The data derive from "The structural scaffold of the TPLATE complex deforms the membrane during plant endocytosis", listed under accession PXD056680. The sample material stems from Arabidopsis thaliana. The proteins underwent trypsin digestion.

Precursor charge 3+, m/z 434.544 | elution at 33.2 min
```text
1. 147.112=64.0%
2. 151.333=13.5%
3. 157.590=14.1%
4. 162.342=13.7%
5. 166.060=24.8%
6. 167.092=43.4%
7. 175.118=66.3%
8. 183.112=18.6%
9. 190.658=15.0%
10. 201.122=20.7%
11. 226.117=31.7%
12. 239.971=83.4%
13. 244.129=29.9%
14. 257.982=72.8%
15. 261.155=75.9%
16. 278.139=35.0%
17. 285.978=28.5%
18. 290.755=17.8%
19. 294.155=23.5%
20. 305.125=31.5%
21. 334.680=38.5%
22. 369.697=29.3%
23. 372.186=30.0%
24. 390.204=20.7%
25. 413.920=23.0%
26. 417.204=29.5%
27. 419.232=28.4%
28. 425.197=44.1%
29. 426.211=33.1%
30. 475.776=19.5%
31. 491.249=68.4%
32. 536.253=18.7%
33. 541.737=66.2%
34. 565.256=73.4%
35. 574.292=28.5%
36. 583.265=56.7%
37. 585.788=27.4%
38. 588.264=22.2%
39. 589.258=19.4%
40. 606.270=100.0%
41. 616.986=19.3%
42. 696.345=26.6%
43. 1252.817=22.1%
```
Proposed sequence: MVH(+57.02)SALDTENK
P(correct): 85%
Alternatives: other, probability 15%
PTMs: carbamidomethylation on H3 | Formula: C53H88N16O20S | Theoretical neutral mass: 1300.6082 Da | Matched intensity: 42% | Bonds covered: 8 of 10 | From protein: (thale cress) hypothetical protein (AXX17_At5g56720, A0A178UDG0) | Location: 195-205 | Neutral mass: 1300.610 Da
Interpreted peaks: {"y1": 147.11, "y2": 261.16, "y4": 491.25, "y5": 606.27, "y9++": 536.25, "y10++": 585.79, "b3": 425.20, "b5": 583.27, "b6": 696.35, "y2-NH3": 244.13, "y3-H2O": 372.19, "y5-H2O": 588.26, "b5-H2O": 565.26, "int(VH(+57.02))": 294.16}